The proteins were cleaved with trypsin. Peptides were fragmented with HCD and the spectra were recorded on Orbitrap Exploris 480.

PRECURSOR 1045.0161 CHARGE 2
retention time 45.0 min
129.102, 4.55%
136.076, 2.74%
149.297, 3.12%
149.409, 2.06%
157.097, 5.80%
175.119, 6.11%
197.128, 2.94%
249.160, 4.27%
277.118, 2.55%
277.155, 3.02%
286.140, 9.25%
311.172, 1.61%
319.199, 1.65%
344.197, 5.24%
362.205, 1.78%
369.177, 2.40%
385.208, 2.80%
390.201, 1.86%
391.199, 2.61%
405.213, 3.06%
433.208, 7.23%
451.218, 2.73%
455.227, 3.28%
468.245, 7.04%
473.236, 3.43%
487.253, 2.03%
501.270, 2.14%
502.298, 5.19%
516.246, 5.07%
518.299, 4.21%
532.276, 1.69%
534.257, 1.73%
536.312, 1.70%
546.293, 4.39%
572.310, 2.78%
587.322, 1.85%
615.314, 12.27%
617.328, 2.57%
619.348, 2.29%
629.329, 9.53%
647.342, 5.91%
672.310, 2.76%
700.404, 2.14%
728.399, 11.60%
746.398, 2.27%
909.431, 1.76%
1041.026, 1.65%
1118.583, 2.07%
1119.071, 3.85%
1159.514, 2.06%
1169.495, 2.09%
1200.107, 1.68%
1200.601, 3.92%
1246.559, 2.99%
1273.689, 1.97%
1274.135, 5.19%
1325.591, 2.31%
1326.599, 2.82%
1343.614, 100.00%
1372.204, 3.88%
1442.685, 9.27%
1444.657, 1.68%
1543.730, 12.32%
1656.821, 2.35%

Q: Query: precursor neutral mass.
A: 2088.018 Da = 2 × (m/z − 1.00728).

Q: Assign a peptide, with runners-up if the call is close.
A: GVEFLTVPSSYYEDVLDR [firm]

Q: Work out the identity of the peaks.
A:
ion	m/z
a2+	129.102
imm. Y	136.076
b2+	157.097
y1+	175.119
int VP	197.128
int EF	277.118
b3+	286.140
int FLT-H2O	344.197
int FLT	362.205
int TVPS	385.208
int EFL	390.201
a4+	405.213
b4+	433.208
y4+	502.298
a5+	518.299
b5+	546.293
y5+	617.328
a6+	619.348
b6-H2O+	629.329
b6+	647.342
y11++	672.310
b7-H2O+	728.399
y7+	909.431
y10+	1246.559
y11-H2O+	1325.591
y11-H2O+ 13C	1326.599
y11+	1343.614
y12+	1442.685
y13+	1543.730
y14+	1656.821

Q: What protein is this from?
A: 4-hydroxyphenylpyruvate dioxygenase (Celly_1077, F0REV1, Cellulophaga lytica), residues 288 to 305.

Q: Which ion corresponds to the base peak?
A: The m/z 1343.614 peak is y11+, meaning the last 11 residues (PSSYYEDVLDR), charge 1+.

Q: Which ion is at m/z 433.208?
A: Peak m/z 433.208 -> b4+: the first 4 residues (GVEF), charge 1+.

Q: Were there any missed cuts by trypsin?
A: It has none.